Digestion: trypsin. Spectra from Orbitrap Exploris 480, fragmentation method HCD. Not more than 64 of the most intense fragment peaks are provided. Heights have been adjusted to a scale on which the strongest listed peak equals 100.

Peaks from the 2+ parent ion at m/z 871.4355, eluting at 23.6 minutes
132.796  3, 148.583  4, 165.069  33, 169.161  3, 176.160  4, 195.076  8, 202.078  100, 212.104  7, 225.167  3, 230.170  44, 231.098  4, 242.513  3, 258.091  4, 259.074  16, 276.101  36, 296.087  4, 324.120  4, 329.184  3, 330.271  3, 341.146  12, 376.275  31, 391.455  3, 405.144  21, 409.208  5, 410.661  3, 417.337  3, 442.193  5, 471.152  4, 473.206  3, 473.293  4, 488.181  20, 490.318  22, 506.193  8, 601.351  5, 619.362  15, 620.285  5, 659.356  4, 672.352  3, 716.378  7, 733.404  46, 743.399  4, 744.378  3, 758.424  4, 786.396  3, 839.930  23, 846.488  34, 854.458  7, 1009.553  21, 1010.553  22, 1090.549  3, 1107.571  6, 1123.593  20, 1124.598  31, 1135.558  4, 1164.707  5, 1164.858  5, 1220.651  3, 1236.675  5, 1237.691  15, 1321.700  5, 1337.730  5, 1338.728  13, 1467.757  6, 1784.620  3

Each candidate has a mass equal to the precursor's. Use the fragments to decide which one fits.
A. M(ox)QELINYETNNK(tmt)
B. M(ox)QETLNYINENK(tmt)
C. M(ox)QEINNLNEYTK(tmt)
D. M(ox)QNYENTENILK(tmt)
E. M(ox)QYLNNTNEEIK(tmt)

Candidate B.

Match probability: 99%
Marked peaks: 376.275 -> y1; 490.318 -> y2; 619.362 -> y3; 733.404 -> y4; 846.488 -> y5; 1009.553 -> y6; 1123.593 -> y7; 1236.675 -> y8; 1337.730 -> y9; 276.101 -> b2; 405.144 -> b3; 506.193 -> b4; 473.293 -> y2-NH3; 601.351 -> y3-H2O; 716.378 -> y4-NH3; 212.104 -> b2-CH4SO; 258.091 -> b2-H2O; 259.074 -> b2-NH3; 341.146 -> b3-CH4SO; 442.193 -> b4-CH4SO; 488.181 -> b4-H2O; 231.098 -> int. ET; 329.184 -> int. TLN; 230.170 -> whole tag; 1010.553 -> y6 13C